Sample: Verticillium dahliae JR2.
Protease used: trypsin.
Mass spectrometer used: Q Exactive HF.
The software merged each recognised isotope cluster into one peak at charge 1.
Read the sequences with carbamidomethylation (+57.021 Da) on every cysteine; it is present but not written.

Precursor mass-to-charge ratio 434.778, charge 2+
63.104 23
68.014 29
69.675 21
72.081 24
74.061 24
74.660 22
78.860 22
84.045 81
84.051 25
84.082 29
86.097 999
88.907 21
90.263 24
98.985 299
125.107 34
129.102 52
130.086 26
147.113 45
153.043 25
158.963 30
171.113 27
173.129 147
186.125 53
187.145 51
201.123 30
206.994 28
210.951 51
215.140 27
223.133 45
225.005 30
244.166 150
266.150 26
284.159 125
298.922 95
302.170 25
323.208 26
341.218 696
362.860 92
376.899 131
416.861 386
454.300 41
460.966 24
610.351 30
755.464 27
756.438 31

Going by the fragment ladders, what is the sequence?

The neutral mass of the precursor (m/z 434.778, 2+) is 867.541 Da.

We read the y series from the C-terminus, starting from water plus a proton (19.018):
y1 147.113: +128.095 = K
y2 244.166: +97.053 = P
y3 341.218: +97.052 = P
y4 454.300: +113.082 = L/I
y? 755.464: +301.164 = a gap, left open
From the final y ion to the whole peptide (MH+): 113.08 = L/I

b series, read from the N-terminus, beginning at a proton (1.007):
b2 201.123: +200.116 = a gap, perhaps L/I + S, or T + V
b3 302.170: +101.047 = T

Given the precursor mass, the b ion at 201.123 and the y ion at 755.464 break bonds that are 87.03 apart: S
Given the precursor mass, the b ion at 302.170 and the y ion at 454.300 break bonds that are 113.09 apart: L/I

LSTLIPPK is the matched peptide, and its calculated mass is 867.543 Da. Telling L from I takes more than these masses.

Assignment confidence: 99%
Annotated peaks: 74.061 = imm(T); 84.082 = imm(K-NH3); 86.097 = imm(L/I); 129.102 = y1-H2O+; 130.086 = y1-NH3+; 147.113 = y1+; 173.129 = a2+; 187.145 = internal TL-CO; 201.123 = b2+; 215.140 = internal TL; 244.166 = y2+; 284.159 = b3-H2O+; 302.170 = b3+; 323.208 = y3-H2O+; 341.218 = y3+; 454.300 = y4+; 755.464 = y7+